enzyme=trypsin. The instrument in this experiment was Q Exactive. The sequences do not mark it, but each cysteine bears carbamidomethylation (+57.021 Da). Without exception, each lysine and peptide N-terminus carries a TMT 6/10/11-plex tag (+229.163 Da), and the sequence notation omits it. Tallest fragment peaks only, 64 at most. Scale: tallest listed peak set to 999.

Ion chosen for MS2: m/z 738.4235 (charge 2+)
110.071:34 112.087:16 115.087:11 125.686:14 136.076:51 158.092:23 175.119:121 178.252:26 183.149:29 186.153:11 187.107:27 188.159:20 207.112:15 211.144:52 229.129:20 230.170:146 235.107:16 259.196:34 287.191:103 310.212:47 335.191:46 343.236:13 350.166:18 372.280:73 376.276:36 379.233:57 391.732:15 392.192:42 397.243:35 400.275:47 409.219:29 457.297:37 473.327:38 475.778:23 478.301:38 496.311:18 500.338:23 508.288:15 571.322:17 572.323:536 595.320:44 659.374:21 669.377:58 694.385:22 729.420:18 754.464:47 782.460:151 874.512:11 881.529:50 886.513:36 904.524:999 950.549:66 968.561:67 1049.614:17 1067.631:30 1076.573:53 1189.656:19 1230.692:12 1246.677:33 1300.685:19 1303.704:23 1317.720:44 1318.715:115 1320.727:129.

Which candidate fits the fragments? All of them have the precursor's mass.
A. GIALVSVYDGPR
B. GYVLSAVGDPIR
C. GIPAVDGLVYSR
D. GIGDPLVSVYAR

Best fit: D
The number of matched b and y ions is 5 for A, 3 for B, 7 for C and 18 for D.

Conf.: very strong, 99%
Peak annotations: 175.119 = y1, 409.219 = y3, 508.288 = y4, 595.320 = y5, 694.385 = y6, 904.524 = y8, 1076.573 = y10, 1189.656 = y11, 287.191 = b1, 400.275 = b2, 457.297 = b3, 572.323 = b4, 669.377 = b5, 782.460 = b6, 881.529 = b7, 968.561 = b8, 1067.631 = b9, 1230.692 = b10, 158.092 = y1-NH3, 229.129 = y2-NH3, 392.192 = y3-NH3, 886.513 = y8-H2O, 950.549 = b8-H2O, 1049.614 = b9-H2O, 259.196 = a1, 372.280 = a2, 754.464 = a6, 729.420 = p-H2O²⁺, 183.149 = int PL-CO, 187.107 = int VS, 207.112 = int YA-CO, 211.144 = int PL, 235.107 = int YA, 310.212 = int PLV, 397.243 = int PLVS, 496.311 = int PLVSV, 659.374 = int PLVSVY, 112.087 = immonium R-NH3, 136.076 = immonium Y, 230.170 = whole tag